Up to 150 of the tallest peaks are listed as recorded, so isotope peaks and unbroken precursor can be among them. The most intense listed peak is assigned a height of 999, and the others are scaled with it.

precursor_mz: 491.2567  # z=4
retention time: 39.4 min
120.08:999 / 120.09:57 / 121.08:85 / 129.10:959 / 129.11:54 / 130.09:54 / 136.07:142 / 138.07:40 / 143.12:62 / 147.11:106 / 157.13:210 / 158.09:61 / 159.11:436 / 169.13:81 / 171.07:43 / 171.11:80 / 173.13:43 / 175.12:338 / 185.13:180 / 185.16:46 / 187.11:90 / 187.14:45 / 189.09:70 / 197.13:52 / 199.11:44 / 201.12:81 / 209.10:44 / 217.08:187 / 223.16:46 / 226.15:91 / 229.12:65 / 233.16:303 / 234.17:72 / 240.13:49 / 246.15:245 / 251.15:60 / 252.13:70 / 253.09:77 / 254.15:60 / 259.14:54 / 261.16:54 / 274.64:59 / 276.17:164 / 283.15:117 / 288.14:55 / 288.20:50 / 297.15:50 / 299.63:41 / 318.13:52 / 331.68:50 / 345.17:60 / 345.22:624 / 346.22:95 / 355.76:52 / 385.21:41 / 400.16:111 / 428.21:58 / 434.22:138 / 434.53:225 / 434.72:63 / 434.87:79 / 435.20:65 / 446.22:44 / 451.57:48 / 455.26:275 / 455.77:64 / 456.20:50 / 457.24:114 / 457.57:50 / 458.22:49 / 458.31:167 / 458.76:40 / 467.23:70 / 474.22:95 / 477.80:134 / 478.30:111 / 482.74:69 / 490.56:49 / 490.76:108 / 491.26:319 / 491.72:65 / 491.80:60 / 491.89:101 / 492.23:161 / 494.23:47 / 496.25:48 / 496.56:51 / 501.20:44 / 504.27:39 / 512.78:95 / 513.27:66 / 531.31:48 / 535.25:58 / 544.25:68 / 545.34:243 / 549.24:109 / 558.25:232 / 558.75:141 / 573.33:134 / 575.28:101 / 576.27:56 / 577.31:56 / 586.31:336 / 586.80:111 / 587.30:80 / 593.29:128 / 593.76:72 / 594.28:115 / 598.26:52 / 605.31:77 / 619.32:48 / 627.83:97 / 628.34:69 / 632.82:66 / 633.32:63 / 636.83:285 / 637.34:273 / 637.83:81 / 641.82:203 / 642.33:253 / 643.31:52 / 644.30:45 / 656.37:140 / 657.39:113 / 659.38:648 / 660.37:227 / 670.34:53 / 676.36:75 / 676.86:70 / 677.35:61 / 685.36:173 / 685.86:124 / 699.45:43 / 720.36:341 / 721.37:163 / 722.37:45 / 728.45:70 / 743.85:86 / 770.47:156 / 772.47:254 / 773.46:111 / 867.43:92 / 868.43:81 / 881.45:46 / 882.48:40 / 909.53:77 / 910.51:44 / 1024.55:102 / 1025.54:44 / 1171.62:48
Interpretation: FKTDTPTFDHINSLVAR
Confidence: confident
Mods: none
Theoretical neutral mass: 1961.0007 Da
Share of listed intensity explained: 43%
Bonds covered: 13 of 16
Protein match: Tubulin gamma chain (tbg-1, P34475)
Protein positions: 220-236
Precursor neutral mass: 1960.998 Da
Order not fixed by the main ion series: F1-K2, T3-T5
Assignments:
- y(1), 175.12
- y(2), 246.15
- y(3), 345.22
- y(4), 458.31
- y(5), 545.34
- y(6), 659.38
- y(7), 772.47
- y(8), 909.53
- y(8)^2+, 455.26
- y(9), 1024.55
- y(9)^2+, 512.78
- y(10), 1171.62
- y(10)^2+, 586.31
- y(11)^2+, 636.83
- y(12)^2+, 685.36
- y(12)^3+, 457.24
- b(2), 276.17
- b(5), 593.29
- b(5)^2+, 297.15
- y(1)-NH3, 158.09
- y(9)-NH3^2+, 504.27
- y(10)-H2O^2+, 577.31
- y(11)-H2O^2+, 627.83
- y(12)-H2O^2+, 676.36
- b(2)-NH3, 259.14
- b(5)-H2O, 575.28
- b(5)-H2O^2+, 288.14
- b(11)-H2O^2+, 643.31
- b(13)-H2O^2+, 743.85
- internal VA-CO, 143.12
- internal VA, 171.11
- internal SL-CO, 173.13
- internal TD-CO, 189.09
- internal TP, 199.11
- internal SL, 201.12
- internal TD, 217.08
- internal HI-CO, 223.16
- internal HI, 251.15
- internal DH, 253.09
- internal FDH, 400.16
- internal KTDT, 446.22
- Imm-F, 120.08
- Imm-R, 129.11
- Imm-F 13C, 121.08
- y(3) 13C, 346.22
- y(8)^2+ 13C, 455.77
- y(12)^3+ 13C, 457.57
- y(11)-H2O^2+ 13C, 628.34
- y(11)^2+ 13C, 637.34
- y(11)^2+ 13C2, 637.83
- y(12)^2+ 13C, 685.86

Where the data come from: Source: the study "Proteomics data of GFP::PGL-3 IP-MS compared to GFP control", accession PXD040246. Sample from Caenorhabditis elegans. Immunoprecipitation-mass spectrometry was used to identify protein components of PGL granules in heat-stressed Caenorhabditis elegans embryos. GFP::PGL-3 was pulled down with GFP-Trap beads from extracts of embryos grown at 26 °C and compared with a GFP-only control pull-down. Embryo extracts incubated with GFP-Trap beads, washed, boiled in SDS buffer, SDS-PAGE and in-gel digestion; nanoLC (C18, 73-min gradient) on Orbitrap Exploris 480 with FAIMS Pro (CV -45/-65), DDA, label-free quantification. Digestion of the proteins employed trypsin. Instrument: Orbitrap Exploris 480, HCD.